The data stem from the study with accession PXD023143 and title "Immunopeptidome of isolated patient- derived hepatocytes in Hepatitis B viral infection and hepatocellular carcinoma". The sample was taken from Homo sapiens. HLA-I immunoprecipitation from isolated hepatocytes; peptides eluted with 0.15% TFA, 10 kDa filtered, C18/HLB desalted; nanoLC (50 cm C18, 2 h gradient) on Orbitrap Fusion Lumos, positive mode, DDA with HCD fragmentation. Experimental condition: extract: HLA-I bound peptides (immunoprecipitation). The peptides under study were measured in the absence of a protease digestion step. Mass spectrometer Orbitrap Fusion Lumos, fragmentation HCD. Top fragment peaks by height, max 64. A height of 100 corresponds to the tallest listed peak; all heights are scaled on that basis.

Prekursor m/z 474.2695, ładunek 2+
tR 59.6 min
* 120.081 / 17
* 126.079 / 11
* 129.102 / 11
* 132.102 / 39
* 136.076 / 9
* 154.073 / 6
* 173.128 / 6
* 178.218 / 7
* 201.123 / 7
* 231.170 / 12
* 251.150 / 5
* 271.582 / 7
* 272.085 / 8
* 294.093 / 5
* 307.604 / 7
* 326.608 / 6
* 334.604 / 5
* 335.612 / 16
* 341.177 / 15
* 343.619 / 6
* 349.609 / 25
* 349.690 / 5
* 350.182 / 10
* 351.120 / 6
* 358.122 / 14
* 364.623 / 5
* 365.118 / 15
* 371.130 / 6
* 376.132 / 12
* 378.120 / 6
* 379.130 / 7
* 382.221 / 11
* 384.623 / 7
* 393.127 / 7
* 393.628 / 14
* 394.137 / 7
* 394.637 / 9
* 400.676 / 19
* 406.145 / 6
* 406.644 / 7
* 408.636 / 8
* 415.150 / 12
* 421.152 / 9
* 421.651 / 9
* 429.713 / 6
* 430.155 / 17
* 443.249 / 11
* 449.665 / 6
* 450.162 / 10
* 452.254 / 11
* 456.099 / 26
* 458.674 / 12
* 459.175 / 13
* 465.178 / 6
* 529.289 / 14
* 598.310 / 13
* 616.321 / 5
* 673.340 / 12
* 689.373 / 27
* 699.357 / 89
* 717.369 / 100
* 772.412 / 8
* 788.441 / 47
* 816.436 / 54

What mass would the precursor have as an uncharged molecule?
The value is 946.524 Da, the product of (m/z − 1.00728) and 2.

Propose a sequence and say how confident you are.
RPGAFSTVL
Match confidence: 99%

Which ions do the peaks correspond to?
717.369 b7, 699.357 b7-H2O, 816.436 b8, 788.441 a8, 132.102 y1, 689.373 a7, 120.081 Imm-F, 529.289 b5, 598.310 b6-H2O, 231.170 y2, 382.221 b4, 350.182 b7-H2O(2+), 616.321 b6

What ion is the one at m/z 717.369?
That's b7 at m/z 717.369, in other words the first 7 residues (RPGAFST), charge 1+.